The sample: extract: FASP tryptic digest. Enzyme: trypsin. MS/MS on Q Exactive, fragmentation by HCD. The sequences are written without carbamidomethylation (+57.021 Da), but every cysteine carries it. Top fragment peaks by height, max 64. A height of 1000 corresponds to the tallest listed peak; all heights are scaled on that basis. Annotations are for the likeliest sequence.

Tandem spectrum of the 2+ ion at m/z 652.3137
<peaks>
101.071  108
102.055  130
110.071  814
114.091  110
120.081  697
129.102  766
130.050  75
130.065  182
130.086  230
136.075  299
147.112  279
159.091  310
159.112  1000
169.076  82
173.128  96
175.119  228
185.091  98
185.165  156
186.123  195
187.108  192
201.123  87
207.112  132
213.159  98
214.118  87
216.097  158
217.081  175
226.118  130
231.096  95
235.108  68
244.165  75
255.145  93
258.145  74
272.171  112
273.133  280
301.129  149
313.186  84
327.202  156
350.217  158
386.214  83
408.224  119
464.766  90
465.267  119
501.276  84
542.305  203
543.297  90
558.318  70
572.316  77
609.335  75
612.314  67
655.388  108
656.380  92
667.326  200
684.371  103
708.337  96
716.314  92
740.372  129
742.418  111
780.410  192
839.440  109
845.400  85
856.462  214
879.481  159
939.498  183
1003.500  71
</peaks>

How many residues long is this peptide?
Its length is 11 residues.

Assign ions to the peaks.
159.091: immonium W
175.119: y1
255.145: y2-NH3
272.171: y2
273.133: a2
301.129: b2
386.214: y3
542.305: y5
655.388: y6
742.418: y7
839.440: y8-NH3
856.462: y8
939.498: y9-CH4SO
1003.500: y9

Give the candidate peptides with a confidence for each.
NWM[+15.9949]NSLGVNPR, near certain

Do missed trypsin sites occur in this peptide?
No missed sites.

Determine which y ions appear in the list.
y1, y2, y3, y5, y6, y7, y8 and y9.

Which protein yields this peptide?
Plastin-2 (LCP1, P13796, Homo sapiens), residues 402 to 412.